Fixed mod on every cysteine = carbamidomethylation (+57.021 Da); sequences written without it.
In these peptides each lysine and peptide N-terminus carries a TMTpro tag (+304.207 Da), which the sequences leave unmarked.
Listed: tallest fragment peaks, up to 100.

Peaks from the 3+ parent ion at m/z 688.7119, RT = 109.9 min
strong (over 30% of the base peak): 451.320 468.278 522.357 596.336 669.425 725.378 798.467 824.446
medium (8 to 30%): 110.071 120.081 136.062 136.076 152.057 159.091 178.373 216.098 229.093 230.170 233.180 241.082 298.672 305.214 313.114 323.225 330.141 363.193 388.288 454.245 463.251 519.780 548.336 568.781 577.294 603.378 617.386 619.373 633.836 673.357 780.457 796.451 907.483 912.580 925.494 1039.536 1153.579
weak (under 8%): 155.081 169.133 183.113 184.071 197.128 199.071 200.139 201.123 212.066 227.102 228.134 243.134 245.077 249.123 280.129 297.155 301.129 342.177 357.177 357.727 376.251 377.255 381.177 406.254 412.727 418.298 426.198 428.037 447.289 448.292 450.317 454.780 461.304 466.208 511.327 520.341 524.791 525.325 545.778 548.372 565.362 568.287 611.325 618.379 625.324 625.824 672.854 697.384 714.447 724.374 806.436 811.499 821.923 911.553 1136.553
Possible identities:
1. YQEVTNNLEFAK [high]
Mods: only the fixed ones
Elemental formula: C81[13C]14H148N18[15N]4O28
Mass error: -2.2 ppm
Matched intensity: 58%
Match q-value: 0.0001
Protein's organism: Mus musculus
Order not shown by the fragments: none
Marked peaks: y1 (451.320) | y2 (522.357) | y3 (669.425) | y4 (798.467) | y5 (911.553) | b1 (468.278) | b2 (596.336) | b3 (725.378) | b4 (824.446) | b5 (925.494) | b6 (1039.536) | b7 (1153.579) | y4-H2O (780.457) | b4-H2O (806.436) | b5-H2O (907.483) | b7-NH3 (1136.553) | a3 (697.384) | a4 (796.451) | int. VT-H2O (183.113) | int. NL-CO (200.139) | int. VT (201.123) | int. TN (216.098) | int. NL (228.134) | int. NN (229.093) | int. LE (243.134) | int. TNN (330.141) | int. NNL (342.177) | int. QEV (357.177) | imm(F) (120.081) | imm(Y) (136.076) | cleaved tag (305.214)

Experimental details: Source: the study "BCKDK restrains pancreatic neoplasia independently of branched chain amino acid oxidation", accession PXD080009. The biological source of the sample is Mus musculus. Recorded for this sample: material: pancreas tissue; extract: phosphopeptide enrichment (Fe-NTA). Digestion protease: trypsin. Spectra from Orbitrap Fusion Lumos, fragmentation method HCD.